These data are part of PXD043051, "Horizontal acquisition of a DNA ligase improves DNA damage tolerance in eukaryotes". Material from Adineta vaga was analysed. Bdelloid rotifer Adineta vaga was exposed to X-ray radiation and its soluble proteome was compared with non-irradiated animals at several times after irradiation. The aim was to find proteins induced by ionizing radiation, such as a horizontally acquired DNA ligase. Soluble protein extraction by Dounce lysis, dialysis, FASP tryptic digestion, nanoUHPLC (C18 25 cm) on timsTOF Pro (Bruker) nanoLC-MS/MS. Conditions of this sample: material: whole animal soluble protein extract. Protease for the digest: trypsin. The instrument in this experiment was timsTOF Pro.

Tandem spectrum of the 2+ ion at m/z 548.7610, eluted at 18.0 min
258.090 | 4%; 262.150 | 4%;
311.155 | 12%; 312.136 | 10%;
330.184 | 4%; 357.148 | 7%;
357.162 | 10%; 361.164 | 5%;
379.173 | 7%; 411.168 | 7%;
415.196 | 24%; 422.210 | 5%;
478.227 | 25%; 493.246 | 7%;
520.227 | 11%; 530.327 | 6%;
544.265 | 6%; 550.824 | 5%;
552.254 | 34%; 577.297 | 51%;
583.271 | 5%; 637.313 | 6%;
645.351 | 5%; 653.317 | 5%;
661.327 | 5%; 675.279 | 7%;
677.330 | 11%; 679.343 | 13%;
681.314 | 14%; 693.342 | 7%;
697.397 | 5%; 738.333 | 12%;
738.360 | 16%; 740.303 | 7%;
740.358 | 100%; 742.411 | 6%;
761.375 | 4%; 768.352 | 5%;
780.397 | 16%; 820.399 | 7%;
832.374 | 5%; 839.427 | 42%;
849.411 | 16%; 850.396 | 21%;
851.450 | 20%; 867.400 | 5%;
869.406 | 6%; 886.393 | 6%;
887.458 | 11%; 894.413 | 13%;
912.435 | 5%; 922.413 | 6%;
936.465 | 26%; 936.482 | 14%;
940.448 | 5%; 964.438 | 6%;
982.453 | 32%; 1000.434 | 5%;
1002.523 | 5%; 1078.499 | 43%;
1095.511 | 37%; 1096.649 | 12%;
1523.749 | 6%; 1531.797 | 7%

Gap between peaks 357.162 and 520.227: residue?
The difference is 163.065, which corresponds to tyrosine (Y), residue mass 163.063.

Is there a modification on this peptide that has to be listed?
Yes, it has carbamidomethylation on C1.

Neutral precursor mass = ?
That works out to 1095.507 Da: (m/z − 1.00728) × 2.

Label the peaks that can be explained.
478.227 [y4], 577.297 [y5 +V], 740.358 [y6 +Y], 839.427 [y7 +V], 936.482 [y8 +P], 258.090 [b2 +C[+57.0215]P], 357.162 [b3 +V], 520.227 [b4 +Y], 922.413 [b8]

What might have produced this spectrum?
C[+57.0215]PVYVTSDR 99%